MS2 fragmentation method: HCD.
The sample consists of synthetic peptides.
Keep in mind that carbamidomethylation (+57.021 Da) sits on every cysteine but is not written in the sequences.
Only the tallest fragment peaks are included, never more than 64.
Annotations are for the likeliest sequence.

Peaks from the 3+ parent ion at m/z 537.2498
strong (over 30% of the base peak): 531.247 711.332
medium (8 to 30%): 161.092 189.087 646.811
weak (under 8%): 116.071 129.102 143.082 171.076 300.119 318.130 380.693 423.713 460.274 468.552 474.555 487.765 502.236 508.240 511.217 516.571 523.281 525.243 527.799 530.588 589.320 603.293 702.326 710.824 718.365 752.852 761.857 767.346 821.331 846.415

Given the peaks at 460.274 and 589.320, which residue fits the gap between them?
gap=129.046; residue=glutamate (E); residue mass=129.043

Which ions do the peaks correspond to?
460.27: y_4 | 589.32: y_5 +E | 718.37: y_6 +E | 846.42: y_7 +Q | 423.71: y_7^2 | 487.77: y_8^2 +K | 523.28: y_9^2 +A | 603.29: y_10^2 +C | 646.81: y_11^2 +S | 711.33: y_12^2 +E | 474.56: y_12^3 | 761.86: y_13^2 +T | 508.24: y_13^3 | 189.09: b_2 +ST | 318.13: b_3 +E | 511.22: b_9^2 | 129.10: y_1-H2O | 702.33: y_12-H2O^2 | 752.85: y_13-H2O^2 | 171.08: b_2-H2O | 300.12: b_3-H2O | 161.09: a_2 | 531.25: precursor-H2O^3

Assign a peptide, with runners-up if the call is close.
STESCAKQEEELAK (secure)